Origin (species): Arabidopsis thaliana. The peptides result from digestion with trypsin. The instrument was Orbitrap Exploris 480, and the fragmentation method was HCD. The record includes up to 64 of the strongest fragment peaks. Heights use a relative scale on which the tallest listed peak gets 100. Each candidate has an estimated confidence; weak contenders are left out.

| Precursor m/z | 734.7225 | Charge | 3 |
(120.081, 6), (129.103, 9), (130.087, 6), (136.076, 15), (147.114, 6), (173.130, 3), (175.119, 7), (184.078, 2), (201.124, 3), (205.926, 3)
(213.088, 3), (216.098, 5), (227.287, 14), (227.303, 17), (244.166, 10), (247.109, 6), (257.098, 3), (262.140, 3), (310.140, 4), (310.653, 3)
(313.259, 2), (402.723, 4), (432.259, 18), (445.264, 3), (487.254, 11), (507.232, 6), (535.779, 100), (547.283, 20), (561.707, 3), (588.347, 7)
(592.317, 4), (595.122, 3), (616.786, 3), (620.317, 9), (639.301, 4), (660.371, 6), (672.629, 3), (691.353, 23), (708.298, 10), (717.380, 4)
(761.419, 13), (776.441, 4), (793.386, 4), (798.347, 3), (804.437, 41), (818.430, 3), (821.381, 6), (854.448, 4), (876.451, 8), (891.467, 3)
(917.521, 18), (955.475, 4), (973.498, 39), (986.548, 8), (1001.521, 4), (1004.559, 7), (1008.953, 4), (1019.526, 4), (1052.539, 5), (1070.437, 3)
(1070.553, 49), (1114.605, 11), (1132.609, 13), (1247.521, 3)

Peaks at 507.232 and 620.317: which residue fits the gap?
Here the gap is 113.085, a match for leucine or isoleucine (L/I) with its residue mass of 113.084.

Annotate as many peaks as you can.
173.130: int. LS-CO; 175.119: y1+; 201.124: int. LS; 213.088: int. PD; 216.098: int. SQ; 310.140: int. PPD; 402.723: b9++; 432.259: y4+; 487.254: y9++; 507.232: b6+; 535.779: y10++; 547.283: y5+; 620.317: b7+; 639.301: int. PPDTIN[Deamidated]; 660.371: y6+; 691.353: b8+; 761.419: y7+; 776.441: a9+; 804.437: b9+; 876.451: y8+; 917.521: b10+; 955.475: y9-H2O+; 973.498: y9+; 986.548: b11-H2O+; 1004.559: b11+; 1052.539: y10-H2O+; 1070.553: y10+; 1114.605: b12-H2O+; 1132.609: b12+

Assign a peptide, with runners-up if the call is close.
GGGPTHLAILSQPPDTIN[Deamidated]GSLR
Certainty: 99%